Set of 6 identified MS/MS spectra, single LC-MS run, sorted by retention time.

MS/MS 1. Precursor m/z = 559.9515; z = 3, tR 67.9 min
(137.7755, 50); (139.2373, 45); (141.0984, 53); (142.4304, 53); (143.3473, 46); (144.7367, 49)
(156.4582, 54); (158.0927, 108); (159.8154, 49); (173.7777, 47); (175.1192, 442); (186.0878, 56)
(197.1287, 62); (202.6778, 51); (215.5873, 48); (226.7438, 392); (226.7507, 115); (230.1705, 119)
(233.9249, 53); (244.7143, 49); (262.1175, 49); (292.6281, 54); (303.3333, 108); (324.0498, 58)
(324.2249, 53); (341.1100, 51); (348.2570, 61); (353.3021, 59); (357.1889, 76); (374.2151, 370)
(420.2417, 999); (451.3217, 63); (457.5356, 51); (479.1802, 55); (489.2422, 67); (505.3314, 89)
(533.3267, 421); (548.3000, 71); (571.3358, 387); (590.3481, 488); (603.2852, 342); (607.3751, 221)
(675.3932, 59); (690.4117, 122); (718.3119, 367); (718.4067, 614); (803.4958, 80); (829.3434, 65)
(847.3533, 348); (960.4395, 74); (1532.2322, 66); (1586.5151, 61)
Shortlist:
1) [+304.2071]-DLGQIEDNDQAR (0.99)
Fragment matches: 158.0927 y1-NH3, 175.1192 y1, 186.0878 internal GQ, 357.1889 y3-NH3, 374.2151 y3, 420.2417 b1, 489.2422 y4, 505.3314 a2, 533.3267 b2, 590.3481 b3, 603.2852 y5, 690.4117 a4, 718.3119 y6, 718.4067 b4, 829.3434 y7-H2O, 847.3533 y7, 960.4395 y8

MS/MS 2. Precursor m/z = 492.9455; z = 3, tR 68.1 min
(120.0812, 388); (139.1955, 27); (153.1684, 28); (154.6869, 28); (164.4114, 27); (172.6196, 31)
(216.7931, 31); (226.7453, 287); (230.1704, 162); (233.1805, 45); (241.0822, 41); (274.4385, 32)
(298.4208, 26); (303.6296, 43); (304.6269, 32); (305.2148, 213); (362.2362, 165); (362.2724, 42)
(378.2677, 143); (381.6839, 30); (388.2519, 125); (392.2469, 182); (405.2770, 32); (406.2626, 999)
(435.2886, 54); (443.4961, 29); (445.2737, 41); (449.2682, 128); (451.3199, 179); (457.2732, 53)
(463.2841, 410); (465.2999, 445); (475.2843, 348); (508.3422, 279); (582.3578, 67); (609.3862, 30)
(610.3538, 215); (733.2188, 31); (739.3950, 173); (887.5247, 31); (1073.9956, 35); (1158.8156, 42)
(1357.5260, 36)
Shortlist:
1) [+304.2071]-SAFEETGK[+304.2071] (0.99)
Fragment matches: 120.0812 immonium F, 305.2148 intact tag, 392.2469 b1, 435.2886 a2, 445.2737 b2-H2O, 451.3199 y1, 463.2841 b2, 508.3422 y2, 582.3578 a3, 609.3862 y3, 610.3538 b3, 739.3950 b4

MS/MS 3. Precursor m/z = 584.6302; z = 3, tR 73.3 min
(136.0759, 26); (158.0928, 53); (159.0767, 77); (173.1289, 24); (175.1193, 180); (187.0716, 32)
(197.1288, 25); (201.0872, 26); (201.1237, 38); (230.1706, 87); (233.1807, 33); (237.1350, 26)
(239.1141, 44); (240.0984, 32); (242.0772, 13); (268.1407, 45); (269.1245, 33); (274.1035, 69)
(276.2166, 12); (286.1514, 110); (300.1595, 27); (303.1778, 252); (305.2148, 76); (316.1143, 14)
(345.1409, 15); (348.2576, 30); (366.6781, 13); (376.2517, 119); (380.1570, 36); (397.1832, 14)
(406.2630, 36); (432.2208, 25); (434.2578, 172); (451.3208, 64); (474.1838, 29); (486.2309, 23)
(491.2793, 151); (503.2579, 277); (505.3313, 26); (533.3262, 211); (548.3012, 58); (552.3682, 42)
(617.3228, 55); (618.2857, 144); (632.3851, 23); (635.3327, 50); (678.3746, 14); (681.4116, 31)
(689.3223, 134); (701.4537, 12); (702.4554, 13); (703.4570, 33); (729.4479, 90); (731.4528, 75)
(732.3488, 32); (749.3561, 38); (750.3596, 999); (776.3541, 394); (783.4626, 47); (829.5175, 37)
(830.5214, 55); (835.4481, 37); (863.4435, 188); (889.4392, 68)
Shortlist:
1) [+304.2071]-ADGSDLISADAEQR (0.99)
Fragment matches: 158.0928 y1-NH3, 159.0767 internal SA, 173.1289 internal IS-CO, 175.1193 y1, 187.0716 internal AD, 201.0872 internal AE, 201.1237 internal IS, 274.1035 internal SAD, 286.1514 y2-NH3, 303.1778 y2, 305.2148 intact tag, 316.1143 internal DAE, 345.1409 internal SADA, 348.2576 a1, 376.2517 b1, 432.2208 y3, 486.2309 y4-NH3, 491.2793 b2, 503.2579 y4, 548.3012 b3, 617.3228 b4-H2O, 618.2857 y5, 635.3327 b4, 689.3223 y6, 732.3488 b5-H2O, 750.3596 b5, 776.3541 y7, 835.4481 a6, 863.4435 b6, 889.4392 y8

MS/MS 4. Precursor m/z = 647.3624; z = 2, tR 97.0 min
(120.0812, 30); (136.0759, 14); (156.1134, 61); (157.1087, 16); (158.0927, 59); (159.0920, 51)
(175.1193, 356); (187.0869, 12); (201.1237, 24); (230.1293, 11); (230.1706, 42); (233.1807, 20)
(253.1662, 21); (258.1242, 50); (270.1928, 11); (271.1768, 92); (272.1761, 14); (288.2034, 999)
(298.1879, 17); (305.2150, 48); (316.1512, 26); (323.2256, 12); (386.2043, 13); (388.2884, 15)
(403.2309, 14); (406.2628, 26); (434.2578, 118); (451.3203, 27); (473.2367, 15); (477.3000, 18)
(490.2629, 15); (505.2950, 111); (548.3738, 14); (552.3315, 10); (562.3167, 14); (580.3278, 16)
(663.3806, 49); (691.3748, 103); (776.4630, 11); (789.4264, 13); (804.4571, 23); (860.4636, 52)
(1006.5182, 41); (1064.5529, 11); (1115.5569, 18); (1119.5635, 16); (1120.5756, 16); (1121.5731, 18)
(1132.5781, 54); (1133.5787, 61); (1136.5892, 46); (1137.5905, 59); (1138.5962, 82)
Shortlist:
1) [+304.2071]-EAWISDIR (0.99)
Fragment matches: 157.1087 y1-H2O, 158.0927 y1-NH3, 159.0920 immonium W, 175.1193 y1, 201.1237 internal IS, 230.1293 internal AW-CO, 258.1242 internal AW, 270.1928 y2-H2O, 271.1768 y2-NH3, 288.2034 y2, 305.2150 intact tag, 316.1512 internal ISD, 386.2043 y3-NH3, 403.2309 y3, 406.2628 a1, 434.2578 b1, 473.2367 y4-NH3, 477.3000 a2, 490.2629 y4, 505.2950 b2, 663.3806 a3, 691.3748 b3, 776.4630 a4, 789.4264 y6, 804.4571 b4, 860.4636 y7, 1006.5182 b6

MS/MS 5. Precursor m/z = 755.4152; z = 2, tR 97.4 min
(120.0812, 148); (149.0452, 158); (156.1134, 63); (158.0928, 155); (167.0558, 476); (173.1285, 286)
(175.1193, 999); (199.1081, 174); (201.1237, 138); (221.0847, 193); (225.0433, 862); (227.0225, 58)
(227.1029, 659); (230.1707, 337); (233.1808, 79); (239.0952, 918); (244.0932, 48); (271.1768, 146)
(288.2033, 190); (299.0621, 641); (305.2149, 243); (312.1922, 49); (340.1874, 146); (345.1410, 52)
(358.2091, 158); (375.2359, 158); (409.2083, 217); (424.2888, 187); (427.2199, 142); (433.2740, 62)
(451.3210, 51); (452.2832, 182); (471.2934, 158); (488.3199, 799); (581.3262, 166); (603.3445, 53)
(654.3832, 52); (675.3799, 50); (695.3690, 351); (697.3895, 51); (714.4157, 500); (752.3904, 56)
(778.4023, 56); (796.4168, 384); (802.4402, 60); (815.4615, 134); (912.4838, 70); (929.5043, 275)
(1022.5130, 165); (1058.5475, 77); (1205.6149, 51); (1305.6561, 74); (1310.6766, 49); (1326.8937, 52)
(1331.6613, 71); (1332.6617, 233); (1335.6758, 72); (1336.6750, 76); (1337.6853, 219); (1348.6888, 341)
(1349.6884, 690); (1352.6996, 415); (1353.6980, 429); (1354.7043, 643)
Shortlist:
1) [+304.2071]-FENTPEISIR (0.99)
Fragment matches: 120.0812 immonium F, 158.0928 y1-NH3, 175.1193 y1, 271.1768 y2-NH3, 288.2033 y2, 305.2149 intact tag, 340.1874 internal PEI, 345.1410 internal ENT, 358.2091 y3-NH3, 375.2359 y3, 424.2888 a1, 427.2199 internal PEIS, 452.2832 b1, 471.2934 y4-NH3, 488.3199 y4, 581.3262 b2, 695.3690 b3, 697.3895 y6-NH3, 714.4157 y6, 778.4023 b4-H2O, 796.4168 b4, 815.4615 y7, 912.4838 y8-NH3, 929.5043 y8, 1022.5130 b6, 1058.5475 y9

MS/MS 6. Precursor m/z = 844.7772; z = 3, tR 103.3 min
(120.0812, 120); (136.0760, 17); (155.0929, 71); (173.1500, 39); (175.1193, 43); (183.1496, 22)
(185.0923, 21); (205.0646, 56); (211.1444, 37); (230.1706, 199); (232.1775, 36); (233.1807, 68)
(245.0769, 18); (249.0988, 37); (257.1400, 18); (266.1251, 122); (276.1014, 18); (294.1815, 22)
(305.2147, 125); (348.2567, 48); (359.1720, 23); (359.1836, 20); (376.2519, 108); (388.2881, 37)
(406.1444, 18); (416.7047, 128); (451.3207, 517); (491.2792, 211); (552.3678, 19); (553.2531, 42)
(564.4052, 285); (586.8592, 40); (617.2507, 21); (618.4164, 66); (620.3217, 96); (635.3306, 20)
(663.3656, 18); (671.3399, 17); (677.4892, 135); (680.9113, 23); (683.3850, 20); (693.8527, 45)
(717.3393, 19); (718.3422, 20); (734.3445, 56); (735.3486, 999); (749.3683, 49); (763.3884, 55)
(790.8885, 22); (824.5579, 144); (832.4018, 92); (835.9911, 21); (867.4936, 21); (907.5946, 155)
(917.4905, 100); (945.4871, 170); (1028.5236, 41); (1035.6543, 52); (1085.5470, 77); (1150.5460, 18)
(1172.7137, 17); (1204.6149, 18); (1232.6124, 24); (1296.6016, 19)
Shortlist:
1) [+304.2071]-ADEDPIM[+15.9949]GFHQM[+15.9949]FLLK[+304.2071] (0.99)
Fragment matches: 120.0812 immonium F, 183.1496 internal PI-CO, 205.0646 internal M[+15.9949]G, 211.1444 internal PI, 245.0769 internal DE, 266.1251 internal HQ, 276.1014 internal QM[+15.9949], 305.2147 intact tag, 348.2567 a1, 376.2519 b1, 451.3207 y1, 491.2792 b2, 564.4052 y2, 620.3217 b3, 677.4892 y3, 717.3393 b10++, 735.3486 b4, 824.5579 y4, 832.4018 b5, 907.5946 y5-CH4SO, 917.4905 a6, 945.4871 b6, 1028.5236 b7-CH4SO, 1035.6543 y6-CH4SO, 1085.5470 b8-CH4SO, 1172.7137 y7-CH4SO, 1232.6124 b9-CH4SO, 1296.6016 b9

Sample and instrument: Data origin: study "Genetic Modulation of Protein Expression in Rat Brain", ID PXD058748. This one is from Rattus norvegicus. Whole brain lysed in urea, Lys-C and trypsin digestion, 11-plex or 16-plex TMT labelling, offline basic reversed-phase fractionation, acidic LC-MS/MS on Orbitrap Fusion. Conditions of this sample: material: whole brain. Proteins were digested with trypsin. The mass spectrometer used was Orbitrap Fusion, with HCD as the fragmentation method.